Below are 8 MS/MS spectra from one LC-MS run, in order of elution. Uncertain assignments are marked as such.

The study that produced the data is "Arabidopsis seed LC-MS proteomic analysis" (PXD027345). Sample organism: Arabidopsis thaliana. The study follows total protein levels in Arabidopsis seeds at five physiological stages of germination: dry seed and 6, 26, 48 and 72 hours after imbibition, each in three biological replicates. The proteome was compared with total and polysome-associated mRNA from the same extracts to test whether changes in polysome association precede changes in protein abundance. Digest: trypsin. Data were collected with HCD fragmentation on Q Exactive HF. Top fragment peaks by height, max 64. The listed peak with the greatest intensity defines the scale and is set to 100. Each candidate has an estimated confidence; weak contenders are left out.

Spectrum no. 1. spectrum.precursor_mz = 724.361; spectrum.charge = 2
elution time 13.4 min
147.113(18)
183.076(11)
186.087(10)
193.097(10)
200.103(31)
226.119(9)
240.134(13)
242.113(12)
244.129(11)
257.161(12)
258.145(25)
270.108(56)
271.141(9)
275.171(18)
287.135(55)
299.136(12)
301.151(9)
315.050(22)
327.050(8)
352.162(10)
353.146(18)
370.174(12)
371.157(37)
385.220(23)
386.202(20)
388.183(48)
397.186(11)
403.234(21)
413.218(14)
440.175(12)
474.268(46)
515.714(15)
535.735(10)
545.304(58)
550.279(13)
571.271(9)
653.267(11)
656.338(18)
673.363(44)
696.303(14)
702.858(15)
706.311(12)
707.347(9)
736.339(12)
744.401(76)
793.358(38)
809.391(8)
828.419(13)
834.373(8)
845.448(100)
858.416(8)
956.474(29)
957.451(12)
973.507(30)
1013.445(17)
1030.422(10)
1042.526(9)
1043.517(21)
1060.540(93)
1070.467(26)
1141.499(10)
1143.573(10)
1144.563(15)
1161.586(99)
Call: [Carbamyl]-DKTSQTAQAAQQK 80% or DK[Carbamyl]TSQTAQAAQQK 10%
The site of the modification is ambiguous.
Fragment annotation for the leading candidate: y(1) (147.113); y(2) (275.171); y(3) (403.234); y(4) (474.268); y(5) (545.304); y(6) (673.363); y(7) (744.401); y(8) (845.448); y(9) (973.507); y(10) (1060.540); y(11) (1161.586); b(2) (287.135); b(3) (388.183); y(2)-H2O (257.161); y(2)-NH3 (258.145); y(3)-H2O (385.220); y(3)-NH3 (386.202); y(6)-NH3 (656.338); y(8)-NH3 (828.419); y(9)-NH3 (956.474); y(10)-H2O (1042.526); y(10)-NH3 (1043.517); y(11)-H2O (1143.573); y(11)-NH3 (1144.563); b(2)-NH3 (270.108); b(3)-H2O (370.174); b(3)-NH3 (371.157); internal AQ (200.103); internal AQA (271.141); internal QTA (301.151)

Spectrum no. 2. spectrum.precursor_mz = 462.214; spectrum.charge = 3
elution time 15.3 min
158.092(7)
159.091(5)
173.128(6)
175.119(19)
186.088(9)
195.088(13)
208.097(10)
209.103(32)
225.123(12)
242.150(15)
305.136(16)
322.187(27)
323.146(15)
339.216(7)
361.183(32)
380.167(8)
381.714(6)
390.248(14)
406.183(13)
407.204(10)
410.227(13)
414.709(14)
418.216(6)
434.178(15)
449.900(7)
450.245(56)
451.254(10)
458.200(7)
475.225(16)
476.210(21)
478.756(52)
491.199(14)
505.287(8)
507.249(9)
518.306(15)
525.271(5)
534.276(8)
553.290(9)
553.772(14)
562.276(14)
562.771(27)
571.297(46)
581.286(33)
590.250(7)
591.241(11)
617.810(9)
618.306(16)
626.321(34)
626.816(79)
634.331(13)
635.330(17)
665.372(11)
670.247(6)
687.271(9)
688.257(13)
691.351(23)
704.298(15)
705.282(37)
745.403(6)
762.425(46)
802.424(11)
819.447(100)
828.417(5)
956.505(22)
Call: AHIQMVNDN[Deamidated]GER 80% or AHIQMVN[Deamidated]DNGER 15%
The site of the modification is ambiguous.
Source protein: 12S seed storage protein CRB (CRB, P15456)
Organism: Arabidopsis thaliana
Fragment annotation for the leading candidate: y(1) (175.119); y(3) (361.183); y(4) (476.210); y(5) (591.241); y(6) (705.282); b(2) (209.103); b(3) (322.187); b(4) (450.245); b(5) (581.286); y(1)-NH3 (158.092); y(4)-H2O (458.200); y(6)-H2O (687.271); y(6)-NH3 (688.257); a(5) (553.290)

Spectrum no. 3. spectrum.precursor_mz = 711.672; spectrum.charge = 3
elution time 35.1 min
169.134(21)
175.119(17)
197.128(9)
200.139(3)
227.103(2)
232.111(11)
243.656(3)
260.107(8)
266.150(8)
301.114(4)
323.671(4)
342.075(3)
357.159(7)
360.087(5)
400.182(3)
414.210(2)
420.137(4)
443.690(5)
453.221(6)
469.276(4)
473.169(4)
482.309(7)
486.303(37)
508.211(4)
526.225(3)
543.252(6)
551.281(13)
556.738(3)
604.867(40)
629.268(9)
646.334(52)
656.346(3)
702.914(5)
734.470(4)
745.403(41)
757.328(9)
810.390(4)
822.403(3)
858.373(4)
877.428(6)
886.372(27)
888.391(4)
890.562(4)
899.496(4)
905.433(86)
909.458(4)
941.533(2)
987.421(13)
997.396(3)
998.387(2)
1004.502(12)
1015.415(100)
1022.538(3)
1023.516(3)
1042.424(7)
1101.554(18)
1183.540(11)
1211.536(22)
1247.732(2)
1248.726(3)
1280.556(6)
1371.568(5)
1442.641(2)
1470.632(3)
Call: C[Carbamidomethyl]SELRQEEPVC[Carbamidomethyl]VC[Carbamidomethyl]PTLR 99%
Elemental formula: C86H145N27O30S3
Monoisotopic mass: 2131.9813 Da
Share of listed intensity explained: 76%
Cleavages seen: 8 of 16
Stretches of unproven order: C1-L4, R5-E8, P14-L16
Fragment annotation: y(1) (175.119); y(4) (486.303); y(4) 2+ (243.656); y(5) (646.334); y(5) 2+ (323.671); y(6) (745.403); y(7) (905.433); y(7) 2+ (453.221); y(8) (1004.502); y(9) (1101.554); y(9) 2+ (551.281); y(13) 2+ (822.403); y(4)-NH3 (469.276); b(5)-NH3 (629.268); b(6)-NH3 (757.328); b(7)-NH3 (886.372); b(7)-NH3 2+ (443.690); b(8)-NH3 (1015.415); b(8)-NH3 2+ (508.211); b(9)-NH3 2+ (556.738); b(10)-NH3 (1211.536); b(11)-NH3 (1371.568); b(12)-NH3 (1470.632); internal PV-CO (169.134); internal PV (197.128); internal EP (227.103); internal VC[Carbamidomethyl]-CO (232.111); internal VC[Carbamidomethyl] (260.107); internal PVC[Carbamidomethyl] (357.159); internal RQE (414.210); internal C[Carbamidomethyl]VC[Carbamidomethyl] (420.137); internal RQEE (543.252)

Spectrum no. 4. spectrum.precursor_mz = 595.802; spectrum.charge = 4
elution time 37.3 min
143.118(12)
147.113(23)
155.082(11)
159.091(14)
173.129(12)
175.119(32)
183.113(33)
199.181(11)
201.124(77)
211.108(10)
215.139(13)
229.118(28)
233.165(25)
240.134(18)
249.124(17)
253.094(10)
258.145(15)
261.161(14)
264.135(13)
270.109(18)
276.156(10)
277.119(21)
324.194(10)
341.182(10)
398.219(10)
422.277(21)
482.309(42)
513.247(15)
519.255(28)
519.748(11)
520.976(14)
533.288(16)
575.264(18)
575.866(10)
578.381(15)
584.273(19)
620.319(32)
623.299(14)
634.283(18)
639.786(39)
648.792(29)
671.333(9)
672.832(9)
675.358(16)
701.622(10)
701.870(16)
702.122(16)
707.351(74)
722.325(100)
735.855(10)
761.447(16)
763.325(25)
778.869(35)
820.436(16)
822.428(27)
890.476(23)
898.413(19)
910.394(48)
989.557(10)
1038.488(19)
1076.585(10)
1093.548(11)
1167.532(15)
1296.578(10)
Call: FLHDPSKDTGFVGSALSSNMIR isolated at M+1 90%
Elemental formula: C104H163N29O33S
Monoisotopic mass: 2378.1689 Da
Share of listed intensity explained: 20%
Cleavages seen: 10 of 21
Stretches of unproven order: F1-L2, P5-F11, G13-A15, N19-I21
Fragment annotation: y(1) (175.119); y(4) (533.288); y(5) (620.319); y(6) (707.351); y(7) (820.436); b(2) (261.161); b(3) (398.219); b(4) (513.247); b(11) 2+ (623.299); b(12) 2+ (672.832); b(14)-H2O 2+ (735.855); a(2) (233.165)

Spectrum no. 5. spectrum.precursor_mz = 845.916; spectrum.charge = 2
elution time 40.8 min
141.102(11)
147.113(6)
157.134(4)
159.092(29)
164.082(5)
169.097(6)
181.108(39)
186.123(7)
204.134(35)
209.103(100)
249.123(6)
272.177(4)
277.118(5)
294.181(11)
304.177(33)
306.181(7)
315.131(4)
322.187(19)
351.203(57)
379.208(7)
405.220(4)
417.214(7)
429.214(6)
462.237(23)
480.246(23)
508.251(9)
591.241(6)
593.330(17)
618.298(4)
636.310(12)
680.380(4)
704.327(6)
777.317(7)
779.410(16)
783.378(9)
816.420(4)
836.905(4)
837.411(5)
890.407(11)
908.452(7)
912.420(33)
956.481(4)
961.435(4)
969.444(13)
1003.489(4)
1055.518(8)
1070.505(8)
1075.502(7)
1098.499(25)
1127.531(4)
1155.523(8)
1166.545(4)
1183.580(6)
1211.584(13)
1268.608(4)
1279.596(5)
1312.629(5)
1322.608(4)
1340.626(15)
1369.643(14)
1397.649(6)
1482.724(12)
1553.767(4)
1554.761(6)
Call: HAIGEQFEWIEFK[Carbamidomethyl] 75% or something else 25%
Fragment annotation: y(1) (204.134); y(2) (351.203); y(3) (480.246); y(4) (593.330); y(5) (779.410); y(6) (908.452); y(7) (1055.518); y(8) (1183.580); y(9) (1312.629); y(10) (1369.643); y(11) (1482.724); y(12) (1553.767); b(2) (209.103); b(3) (322.187); b(4) (379.208); b(5) (508.251); b(6) (636.310); b(7) (783.378); b(8) (912.420); b(9) (1098.499); b(10) (1211.584); b(11) (1340.626); y(1)-H2O (186.123); y(3)-H2O (462.237); y(8)-NH3 (1166.545); b(3)-H2O (304.177); b(6)-H2O (618.298); b(11)-H2O (1322.608); a(2) (181.108); a(9) (1070.505); prec-H2O 2+ (836.905); internal FE-CO (249.123); internal FE (277.118); internal GEQ (315.131); internal EWI (429.214); imm. W (159.092); prec-H2O 2+ isotope (837.411); y(12) isotope (1554.761)

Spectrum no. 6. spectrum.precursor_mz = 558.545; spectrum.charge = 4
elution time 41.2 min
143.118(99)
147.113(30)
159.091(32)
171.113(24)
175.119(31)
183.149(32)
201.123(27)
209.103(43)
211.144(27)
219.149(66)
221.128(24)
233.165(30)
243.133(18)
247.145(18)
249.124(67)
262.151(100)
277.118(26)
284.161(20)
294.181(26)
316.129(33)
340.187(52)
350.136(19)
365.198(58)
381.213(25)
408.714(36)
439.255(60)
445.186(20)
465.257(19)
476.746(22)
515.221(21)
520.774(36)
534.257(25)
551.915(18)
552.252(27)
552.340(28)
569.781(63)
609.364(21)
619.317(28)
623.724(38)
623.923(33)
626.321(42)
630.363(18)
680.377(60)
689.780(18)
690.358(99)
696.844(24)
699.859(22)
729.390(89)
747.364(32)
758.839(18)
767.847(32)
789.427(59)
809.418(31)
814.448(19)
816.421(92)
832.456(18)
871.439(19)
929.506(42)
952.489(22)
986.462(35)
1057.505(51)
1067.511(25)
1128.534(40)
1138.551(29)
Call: GIKPSFTTFLADYVANKDSR isolated at M+1 99%
Elemental formula: C101H156N26O31
Monoisotopic mass: 2229.1430 Da
Share of listed intensity explained: 32%
Cleavages seen: 12 of 19
Stretches of unproven order: G1-I2, K3-F6, N16-D18
Fragment annotation: y(1) (175.119); y(2) (262.151); y(5) (619.317); y(6) (690.358); y(7) (789.427); y(8) (952.489); y(8) 2+ (476.746); y(9) (1067.511); y(9) 2+ (534.257); y(10) (1138.551); y(10) 2+ (569.781); y(11) 2+ (626.321); y(12) 2+ (699.859); b(2) (171.113); b(6) (630.363); b(8) (832.456); b(8)-H2O (814.448); a(2) (143.118); internal ADY (350.136)

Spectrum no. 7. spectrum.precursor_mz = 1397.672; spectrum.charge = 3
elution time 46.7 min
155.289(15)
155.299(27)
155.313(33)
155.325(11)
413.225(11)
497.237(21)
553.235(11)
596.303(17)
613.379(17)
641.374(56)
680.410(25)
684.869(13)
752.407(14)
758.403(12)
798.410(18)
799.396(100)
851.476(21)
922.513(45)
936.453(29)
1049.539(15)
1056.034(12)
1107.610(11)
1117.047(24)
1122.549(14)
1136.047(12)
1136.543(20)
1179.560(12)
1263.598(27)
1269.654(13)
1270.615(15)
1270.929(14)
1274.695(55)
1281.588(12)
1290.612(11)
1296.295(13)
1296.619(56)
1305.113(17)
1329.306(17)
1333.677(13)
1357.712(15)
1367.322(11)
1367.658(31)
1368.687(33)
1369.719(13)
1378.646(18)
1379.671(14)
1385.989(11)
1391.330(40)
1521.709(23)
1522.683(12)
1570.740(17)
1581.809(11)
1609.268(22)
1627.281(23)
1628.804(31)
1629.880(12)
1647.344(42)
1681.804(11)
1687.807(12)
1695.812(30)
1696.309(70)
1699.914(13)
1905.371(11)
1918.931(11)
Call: RAGQPIEVAPSYVFLAC[Carbamidomethyl]NHC[Carbamidomethyl]SSYFTGQVLHPN[Deamidated]GGAVVNA isolated at M+2 70% or RAGQPIEVAPSYVFLAC[Carbamidomethyl]NHC[Carbamidomethyl]SSYFTGQVLHPNGGAVVN[Deamidated]A isolated at M+2 20%
Fragment annotation for the leading candidate: y(9) (799.396); y(10) (936.453); y(11) (1049.539); y(14) (1333.677); y(16) (1581.809); y(19) (1918.931); b(4) (413.225); b(7) (752.407); b(8) (851.476); b(9) (922.513); b(12) (1269.654); b(13) 2+ (684.869); b(14) 2+ (758.403); b(16) (1699.914); b(19) 2+ (1056.034); b(20) 2+ (1136.047); b(21) 2+ (1179.560); b(28) 2+ (1570.740); b(29) 2+ (1627.281); b(30) 2+ (1695.812); prec-NH3 3+ (1391.330); internal SYVF (497.237); b(20) 2+ isotope (1136.543); b(30) 2+ isotope (1696.309)

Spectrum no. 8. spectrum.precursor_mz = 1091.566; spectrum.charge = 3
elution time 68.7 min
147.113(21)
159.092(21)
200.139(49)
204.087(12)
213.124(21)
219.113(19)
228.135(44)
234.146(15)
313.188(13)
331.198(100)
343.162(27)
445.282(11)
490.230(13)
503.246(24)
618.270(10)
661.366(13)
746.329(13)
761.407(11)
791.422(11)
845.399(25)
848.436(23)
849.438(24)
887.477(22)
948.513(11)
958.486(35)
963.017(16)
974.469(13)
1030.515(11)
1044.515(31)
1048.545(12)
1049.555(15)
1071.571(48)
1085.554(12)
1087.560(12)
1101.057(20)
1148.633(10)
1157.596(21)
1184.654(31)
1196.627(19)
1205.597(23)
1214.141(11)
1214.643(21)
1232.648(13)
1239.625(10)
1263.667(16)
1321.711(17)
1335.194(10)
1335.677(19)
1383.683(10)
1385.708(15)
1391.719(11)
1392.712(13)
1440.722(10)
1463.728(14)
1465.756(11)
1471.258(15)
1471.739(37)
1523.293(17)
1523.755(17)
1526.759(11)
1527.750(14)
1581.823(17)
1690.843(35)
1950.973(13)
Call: NLDFLEMWRPFLQPYHLIIVQDGDPSK isolated at M+1 99%
Elemental formula: C153H227N37O41S
Monoisotopic mass: 3270.6536 Da
Share of listed intensity explained: 61%
Cleavages seen: 16 of 26
Stretches of unproven order: N1-L2, E6-Q13, P14-Y15, G23-D24
Fragment annotation: y(1) (147.113); y(2) (234.146); y(3) (331.198); y(5) (503.246); y(6) (618.270); y(7) (746.329); y(8) (845.399); y(9) (958.486); y(10) (1071.571); y(11) (1184.654); y(12) (1321.711); y(12) 2+ (661.366); y(14) (1581.823); y(14) 2+ (791.422); y(22) 2+ (1335.194); y(23) 2+ (1391.719); b(2) (228.135); b(3) (343.162); b(4) (490.230); b(13) (1690.843); b(15) (1950.973); b(16) 2+ (1044.515); b(17) 2+ (1101.057); b(18) 2+ (1157.596); b(19) 2+ (1214.141); b(20) 2+ (1263.667); y(3)-H2O (313.188); y(20)-NH3 2+ (1196.627); a(2) (200.139); prec-NH3 3+ (1085.554); imm. W (159.092); b(19) 2+ isotope (1214.643)